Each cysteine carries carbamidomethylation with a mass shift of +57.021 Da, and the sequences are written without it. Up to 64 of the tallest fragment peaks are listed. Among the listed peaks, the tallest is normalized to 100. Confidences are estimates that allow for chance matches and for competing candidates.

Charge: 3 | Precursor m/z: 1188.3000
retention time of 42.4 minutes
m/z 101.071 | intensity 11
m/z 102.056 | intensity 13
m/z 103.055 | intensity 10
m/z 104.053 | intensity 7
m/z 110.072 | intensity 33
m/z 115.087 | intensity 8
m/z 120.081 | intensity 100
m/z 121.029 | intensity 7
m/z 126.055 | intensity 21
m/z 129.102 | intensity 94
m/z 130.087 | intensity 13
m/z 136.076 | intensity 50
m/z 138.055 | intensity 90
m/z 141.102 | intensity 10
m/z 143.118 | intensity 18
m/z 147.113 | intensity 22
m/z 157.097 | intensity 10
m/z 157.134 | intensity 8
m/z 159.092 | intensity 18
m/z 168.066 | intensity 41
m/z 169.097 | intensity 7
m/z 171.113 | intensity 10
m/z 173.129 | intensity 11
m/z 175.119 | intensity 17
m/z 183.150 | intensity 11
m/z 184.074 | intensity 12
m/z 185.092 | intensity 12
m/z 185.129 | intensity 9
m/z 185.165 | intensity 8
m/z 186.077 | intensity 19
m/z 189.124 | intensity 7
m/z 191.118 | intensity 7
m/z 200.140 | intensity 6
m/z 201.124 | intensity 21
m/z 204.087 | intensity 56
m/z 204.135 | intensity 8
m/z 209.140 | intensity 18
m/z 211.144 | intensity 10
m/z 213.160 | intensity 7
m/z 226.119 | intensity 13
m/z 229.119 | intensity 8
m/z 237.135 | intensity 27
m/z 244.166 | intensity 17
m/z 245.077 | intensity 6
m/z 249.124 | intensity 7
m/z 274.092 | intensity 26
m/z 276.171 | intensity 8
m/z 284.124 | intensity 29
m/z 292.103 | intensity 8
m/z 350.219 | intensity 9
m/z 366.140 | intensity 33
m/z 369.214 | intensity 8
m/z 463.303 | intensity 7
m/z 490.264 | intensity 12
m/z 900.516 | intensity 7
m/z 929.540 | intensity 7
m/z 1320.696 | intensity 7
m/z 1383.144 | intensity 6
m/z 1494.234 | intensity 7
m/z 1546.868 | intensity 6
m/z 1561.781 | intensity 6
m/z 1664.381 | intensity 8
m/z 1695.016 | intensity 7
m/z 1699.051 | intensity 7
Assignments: y(1) = 147.113, y(2) = 204.135, y(16)²⁺ = 929.540, b(2) = 237.135, b(3) = 350.219, b(4) = 463.303, y(1)-H2O = 129.102, y(1)-NH3 = 130.087, a(2) = 209.140, imm(E) = 102.056, imm(M) = 104.053, imm(H) = 110.072, imm(Y) = 136.076
Likeliest peptide: HVIILMTDGLHNMGGDPITVIDEIRDLLYIGK isolated at M+1
Probability: 0.30
Next best: HVIILMTDGLHN(+0.98)MGGDPITVIDEIRDLLYIGK (0.30)
The 1 Da shift has two readings: isotope or deamidation.

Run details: Organism: Homo sapiens. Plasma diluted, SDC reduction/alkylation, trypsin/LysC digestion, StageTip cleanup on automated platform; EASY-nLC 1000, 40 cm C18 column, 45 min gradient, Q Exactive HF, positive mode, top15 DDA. Conditions of this sample: material: blood plasma; clinical group: obesity; extract: undepleted plasma digest. Cleaved with trypsin. Fragmentation: HCD.